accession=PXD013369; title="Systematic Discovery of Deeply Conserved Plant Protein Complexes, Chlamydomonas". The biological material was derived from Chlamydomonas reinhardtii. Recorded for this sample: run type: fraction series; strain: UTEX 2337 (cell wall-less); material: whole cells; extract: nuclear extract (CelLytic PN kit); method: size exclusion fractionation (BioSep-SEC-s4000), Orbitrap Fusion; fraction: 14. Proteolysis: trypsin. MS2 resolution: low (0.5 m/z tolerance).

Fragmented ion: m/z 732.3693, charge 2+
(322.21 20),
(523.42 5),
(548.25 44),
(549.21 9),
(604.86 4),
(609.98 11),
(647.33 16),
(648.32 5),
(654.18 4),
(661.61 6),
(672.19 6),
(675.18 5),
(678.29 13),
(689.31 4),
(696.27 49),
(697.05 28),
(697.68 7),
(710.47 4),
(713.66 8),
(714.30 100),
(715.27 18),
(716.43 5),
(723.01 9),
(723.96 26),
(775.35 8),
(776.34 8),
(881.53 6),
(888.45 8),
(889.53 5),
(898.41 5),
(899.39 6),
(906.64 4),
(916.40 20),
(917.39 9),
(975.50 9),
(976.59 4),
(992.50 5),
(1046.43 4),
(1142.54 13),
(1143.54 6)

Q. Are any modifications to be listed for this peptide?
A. No reportable modification.

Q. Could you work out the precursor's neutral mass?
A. 1462.724 Da = 2 × (m/z − 1.00728).

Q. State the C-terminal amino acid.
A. Arginine, symbol R.

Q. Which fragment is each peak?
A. 322.21 = y2; 548.25 = y4; 549.21 = y4 13C; 609.98 = y10^2; 647.33 = y5; 648.32 = y5 13C; 672.19 = b6-NH3; 689.31 = b6; 775.35 = y6; 898.41 = b8-H2O; 899.39 = b8-NH3; 916.40 = b8; 917.39 = b8 13C; 975.50 = y8; 976.59 = y8 13C; 1142.54 = b10; 1143.54 = b10 13C

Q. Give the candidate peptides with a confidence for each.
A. NMNESLKVPEFR
Confidence in the match: 99%

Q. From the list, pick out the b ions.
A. b6, b8 and b10.

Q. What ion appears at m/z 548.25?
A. The ion observed at m/z 548.25 is y4. It represents the last 4 residues (PEFR), charge 1+.